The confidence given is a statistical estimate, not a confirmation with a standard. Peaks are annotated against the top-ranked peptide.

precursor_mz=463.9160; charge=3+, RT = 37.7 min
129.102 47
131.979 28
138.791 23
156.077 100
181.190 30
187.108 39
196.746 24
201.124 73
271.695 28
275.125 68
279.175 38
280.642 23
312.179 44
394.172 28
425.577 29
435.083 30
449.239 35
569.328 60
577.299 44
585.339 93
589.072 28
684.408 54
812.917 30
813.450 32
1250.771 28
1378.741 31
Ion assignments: y1 at 156.077, a2 at 187.108, y4-NH3++ at 280.642, y2 at 312.179, y10+++ at 425.577, y3 at 449.239, y4 at 577.299, b5 at 585.339, b6 at 684.408, b7 at 813.450
Putative peptide: DVRTLVEQHRH 0.99
Elemental formula: C58H96N22O18; Calculated monoisotopic mass: 1388.7273 Da; Matched intensity: 45%; Protein: [histone H3]-dimethyl-L-lysine(36) demethylase (LOC113502805, A0A7E5WHS6); Position in protein: 409-419; Taxon: Trichoplusia ni; Residues the ladder does not order: V2-L5

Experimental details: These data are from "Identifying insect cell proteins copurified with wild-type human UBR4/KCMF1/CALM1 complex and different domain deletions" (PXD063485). The sample was taken from Trichoplusia ni. Experimental condition: strain: High Five cells; material: purified recombinant human UBR4/KCMF1/CALM1 complex with copurified insect proteins; extract: HisTrap affinity and size-exclusion purification. The protease used was Asp-N. Instrument: Orbitrap Exploris 480 (fragmentation by HCD).